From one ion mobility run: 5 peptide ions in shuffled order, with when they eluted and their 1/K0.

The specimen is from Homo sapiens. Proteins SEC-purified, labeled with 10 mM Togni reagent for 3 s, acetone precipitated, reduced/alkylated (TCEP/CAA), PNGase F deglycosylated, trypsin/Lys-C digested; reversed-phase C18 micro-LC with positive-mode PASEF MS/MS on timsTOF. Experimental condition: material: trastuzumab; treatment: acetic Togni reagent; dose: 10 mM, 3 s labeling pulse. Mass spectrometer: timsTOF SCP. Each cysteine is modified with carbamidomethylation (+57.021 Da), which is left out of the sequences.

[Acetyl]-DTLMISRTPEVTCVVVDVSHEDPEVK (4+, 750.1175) RT 38.0 min; 1/K0 = 0.989
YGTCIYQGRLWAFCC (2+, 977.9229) RT 39.8 min; 1/K0 = 1.136
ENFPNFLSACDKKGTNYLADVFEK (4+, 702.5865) RT 41.1 min; 1/K0 = 0.914
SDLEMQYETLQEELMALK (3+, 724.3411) RT 46.8 min; 1/K0 = 0.924
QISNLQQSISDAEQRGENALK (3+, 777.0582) RT 35.0 min; 1/K0 = 0.969